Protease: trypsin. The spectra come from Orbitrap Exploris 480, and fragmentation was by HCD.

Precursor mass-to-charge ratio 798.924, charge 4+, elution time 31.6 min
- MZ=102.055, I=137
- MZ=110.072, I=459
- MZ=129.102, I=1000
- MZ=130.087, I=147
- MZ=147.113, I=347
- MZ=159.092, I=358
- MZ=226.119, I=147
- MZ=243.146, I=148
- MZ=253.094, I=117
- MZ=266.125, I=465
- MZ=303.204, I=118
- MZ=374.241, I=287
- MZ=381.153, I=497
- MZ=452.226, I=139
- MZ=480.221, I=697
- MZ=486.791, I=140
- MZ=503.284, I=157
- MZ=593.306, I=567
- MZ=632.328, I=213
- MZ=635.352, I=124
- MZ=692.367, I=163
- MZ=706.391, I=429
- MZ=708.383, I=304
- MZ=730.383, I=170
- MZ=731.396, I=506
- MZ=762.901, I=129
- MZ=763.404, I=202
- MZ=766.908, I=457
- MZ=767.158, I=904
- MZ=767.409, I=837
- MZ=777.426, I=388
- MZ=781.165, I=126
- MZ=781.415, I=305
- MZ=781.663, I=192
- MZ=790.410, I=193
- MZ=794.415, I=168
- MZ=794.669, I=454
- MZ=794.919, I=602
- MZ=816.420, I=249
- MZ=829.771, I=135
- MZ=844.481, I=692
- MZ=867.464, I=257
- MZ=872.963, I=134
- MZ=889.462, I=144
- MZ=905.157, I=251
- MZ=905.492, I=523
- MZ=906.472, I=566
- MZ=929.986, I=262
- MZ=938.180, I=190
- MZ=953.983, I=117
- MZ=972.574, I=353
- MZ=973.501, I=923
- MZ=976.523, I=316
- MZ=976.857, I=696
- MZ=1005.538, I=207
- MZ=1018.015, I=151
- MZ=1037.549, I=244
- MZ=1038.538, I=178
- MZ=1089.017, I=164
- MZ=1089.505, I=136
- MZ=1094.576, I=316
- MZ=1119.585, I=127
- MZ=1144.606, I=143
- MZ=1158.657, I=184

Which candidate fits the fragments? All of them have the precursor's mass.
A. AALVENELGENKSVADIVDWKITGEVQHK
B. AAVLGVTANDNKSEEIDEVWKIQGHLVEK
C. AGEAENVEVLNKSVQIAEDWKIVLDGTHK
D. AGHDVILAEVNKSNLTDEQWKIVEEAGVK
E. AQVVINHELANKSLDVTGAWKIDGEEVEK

Final answer: D, AGHDVILAEVNKSNLTDEQWKIVEEAGVK. Looking at matched b and y ions, we get 2 for A, 2 for B, 1 for C, 34 for D and 2 for E.

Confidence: secure
Interpreted peaks:
102.055  Imm-E
110.072  Imm-H
129.102  y1-H2O
130.087  y1-NH3
147.113  y1
159.092  Imm-W
243.146  NK internal
253.094  HD internal
266.125  b3
303.204  y3
374.241  y4
381.153  b4
452.226  a5
480.221  b5
486.791  y9^2
503.284  y5
593.306  b6
632.328  y6
635.352  y11-NH3^2
706.391  b7
708.383  y12^2
731.396  y7
766.908  y27^4
767.158  y27^4 M+1
767.409  y27^4 M+2
777.426  b8
781.165  y28^4
781.415  y28^4 M+1
781.663  y28^4 M+2
794.415  precursor-H2O^4
794.669  precursor-NH3^4
794.919  precursor-NH3^4 M+1
816.420  y14^2
829.771  y22^3
844.481  y8
867.464  y23^3
872.963  y15^2
889.462  b17^2
905.157  y24^3
905.492  y24^3 M+1
906.472  b9
929.986  y16^2
938.180  y25^3
953.983  b18^2
972.574  y9
973.501  y17^2
976.523  y26^3
976.857  y26^3 M+1
1005.538  b10
1018.015  b19^2
1037.549  y18^2
1094.576  y19^2
1119.585  b11
1158.657  y10